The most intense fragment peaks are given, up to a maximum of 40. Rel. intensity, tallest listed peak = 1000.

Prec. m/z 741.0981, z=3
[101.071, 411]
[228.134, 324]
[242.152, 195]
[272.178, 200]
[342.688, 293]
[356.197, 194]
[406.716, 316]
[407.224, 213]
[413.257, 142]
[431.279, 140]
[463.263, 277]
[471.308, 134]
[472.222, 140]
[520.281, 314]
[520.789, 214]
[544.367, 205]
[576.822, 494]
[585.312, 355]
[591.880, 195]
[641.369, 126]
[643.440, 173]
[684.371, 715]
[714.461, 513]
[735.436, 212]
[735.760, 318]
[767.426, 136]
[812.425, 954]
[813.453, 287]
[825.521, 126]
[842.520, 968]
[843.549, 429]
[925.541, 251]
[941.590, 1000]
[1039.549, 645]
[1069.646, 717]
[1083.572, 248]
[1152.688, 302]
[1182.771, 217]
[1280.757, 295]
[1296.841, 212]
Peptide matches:
  READLVQLNLQVQAVLQRK 99%
Elemental formula: C96H169N31O29
Precursor mass error: +1.0 ppm
Matched intensity: 67%
Bond coverage: 11 of 18
Order taken from the database: R1-D4, L5-V6, A14-V15, Q17-K19
What each peak is: 101.071 -> imm. Q, 228.134 -> internal-VQ, 242.152 -> internal-QL, 342.688 -> b6++, 406.716 -> b7++, 413.257 -> y7-NH3++, 431.279 -> y3, 463.263 -> b8++, 472.222 -> b4, 520.281 -> b9++, 544.367 -> y4, 576.822 -> b10++, 591.880 -> y10++, 684.371 -> b6, 714.461 -> y6, 735.436 -> precursor-NH3+++, 812.425 -> b7, 842.520 -> y7, 941.590 -> y8, 1039.549 -> b9, 1069.646 -> y9

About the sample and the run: The sample was prepared from Homo sapiens. The digest was prepared with trypsin. Precursors were fragmented using HCD.